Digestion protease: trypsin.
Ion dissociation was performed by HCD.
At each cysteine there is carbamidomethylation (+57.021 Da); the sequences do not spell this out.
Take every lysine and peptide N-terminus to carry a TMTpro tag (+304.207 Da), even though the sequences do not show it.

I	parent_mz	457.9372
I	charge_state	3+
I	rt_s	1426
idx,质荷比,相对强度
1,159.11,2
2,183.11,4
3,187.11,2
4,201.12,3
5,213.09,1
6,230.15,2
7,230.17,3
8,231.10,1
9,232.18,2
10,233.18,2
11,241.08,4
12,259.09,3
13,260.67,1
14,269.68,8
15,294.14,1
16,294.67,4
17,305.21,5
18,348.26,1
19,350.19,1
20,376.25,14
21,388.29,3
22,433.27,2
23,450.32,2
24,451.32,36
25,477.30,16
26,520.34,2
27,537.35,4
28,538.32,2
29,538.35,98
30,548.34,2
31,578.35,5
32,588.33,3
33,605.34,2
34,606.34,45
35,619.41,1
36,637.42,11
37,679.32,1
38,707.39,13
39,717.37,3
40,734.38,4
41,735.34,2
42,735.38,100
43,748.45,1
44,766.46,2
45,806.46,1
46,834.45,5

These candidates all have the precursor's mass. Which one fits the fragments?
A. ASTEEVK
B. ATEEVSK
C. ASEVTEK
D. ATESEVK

Select B (ATEEVSK).

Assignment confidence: confident, 99%
Fragment matches: 159.11 (int. VS-CO) | 187.11 (int. VS) | 213.09 (int. TE-H2O) | 231.10 (int. TE) | 241.08 (int. EE-H2O) | 259.09 (int. EE) | 260.67 (y2-H2O++) | 269.68 (y2++) | 305.21 (cleaved tag) | 348.26 (a1) | 376.25 (b1) | 451.32 (y1) | 477.30 (b2) | 520.34 (y2-H2O) | 538.35 (y2) | 578.35 (a3) | 588.33 (b3-H2O) | 606.34 (b3) | 619.41 (y3-H2O) | 637.42 (y3) | 707.39 (a4) | 717.37 (b4-H2O) | 735.38 (b4) | 748.45 (y4-H2O) | 766.46 (y4) | 806.46 (a5) | 834.45 (b5)